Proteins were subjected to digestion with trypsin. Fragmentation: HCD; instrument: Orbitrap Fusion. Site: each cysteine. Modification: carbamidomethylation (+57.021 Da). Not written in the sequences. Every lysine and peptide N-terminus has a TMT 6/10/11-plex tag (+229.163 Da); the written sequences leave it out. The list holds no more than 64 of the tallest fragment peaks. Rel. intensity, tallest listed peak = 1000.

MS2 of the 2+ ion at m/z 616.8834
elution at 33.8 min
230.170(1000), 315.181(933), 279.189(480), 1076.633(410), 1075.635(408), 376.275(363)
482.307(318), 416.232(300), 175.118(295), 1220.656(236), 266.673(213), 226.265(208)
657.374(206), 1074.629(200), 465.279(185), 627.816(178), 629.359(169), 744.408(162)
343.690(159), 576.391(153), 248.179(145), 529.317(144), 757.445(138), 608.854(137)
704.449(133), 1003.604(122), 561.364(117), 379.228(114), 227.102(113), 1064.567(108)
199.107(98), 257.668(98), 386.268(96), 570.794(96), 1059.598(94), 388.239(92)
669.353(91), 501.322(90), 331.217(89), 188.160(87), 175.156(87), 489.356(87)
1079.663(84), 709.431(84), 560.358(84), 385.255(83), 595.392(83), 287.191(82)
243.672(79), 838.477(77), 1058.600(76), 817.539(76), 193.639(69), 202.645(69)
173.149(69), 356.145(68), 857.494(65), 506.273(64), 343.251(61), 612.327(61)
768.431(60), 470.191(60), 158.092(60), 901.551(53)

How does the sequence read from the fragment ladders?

Precursor record: m/z 616.8834 | charge 2+ | neutral mass 1231.752 Da.

With water plus a proton (19.018) as the starting point, the y ladder from the C-terminus reads:
y1 376.275: +357.257 = K(+229.16)
y2 489.356: +113.081 = L/I
y3 576.391: +87.035 = S
y4 704.449: +128.058 = Q
y5 817.539: +113.090 = L/I
Gap between the last y ion and the whole peptide (MH+): 415.22 = a gap consistent with A + D, or E + G, after taking off the terminal +229.16

From a start of one proton (1.007), the b ions read from the N-terminal end:
b1 287.191: +286.184 = G with the terminal +229.16
b2 416.232: +129.041 = E
b3 529.317: +113.085 = L/I
b4 657.374: +128.057 = Q
b5 744.408: +87.034 = S
b6 857.494: +113.086 = L/I
Interval from the last b ion to the full peptide (MH+ less H2O): 357.25 = K(+229.16)

The peptide in the match is GEIQSLK, at 1231.754 Da by calculation. The steps do not tell L from I, so the letters chosen there are not shown by the ladders.

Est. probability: 99%
Fragment assignments: 376.28 = y1, 489.36 = y2, 576.39 = y3, 704.45 = y4, 817.54 = y5, 287.19 = b1, 416.23 = b2, 529.32 = b3, 657.37 = b4, 744.41 = b5, 857.49 = b6, 465.28 = y6-NH3^2, 388.24 = a2, 501.32 = a3, 230.17 = cleaved tag